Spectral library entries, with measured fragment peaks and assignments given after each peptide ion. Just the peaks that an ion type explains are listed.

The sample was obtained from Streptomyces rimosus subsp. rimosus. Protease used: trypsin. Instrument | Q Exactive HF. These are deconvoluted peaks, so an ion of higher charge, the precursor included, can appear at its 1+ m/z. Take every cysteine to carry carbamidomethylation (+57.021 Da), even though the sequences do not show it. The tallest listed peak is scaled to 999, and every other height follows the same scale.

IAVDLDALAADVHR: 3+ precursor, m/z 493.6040
1195.602=116 (y11+)
967.499=244 (y9+)
852.470=334 (y8+)
781.435=479 (y7+)
668.349=999 (y6+)
597.311=601 (y5+)
526.276=237 (y4+)
415.183=213 (internal DLDA)
411.247=337 (y3+)
344.147=262 (internal DLD)
312.182=87 (y2+)
300.158=160 (internal LDA)
286.140=207 (internal AVD)
185.129=475 (b2+)
175.120=726 (y1+)
158.093=101 (y1-NH3+)
157.134=570 (a2+)
110.072=608 (Imm-H)
Probability correct: 0.99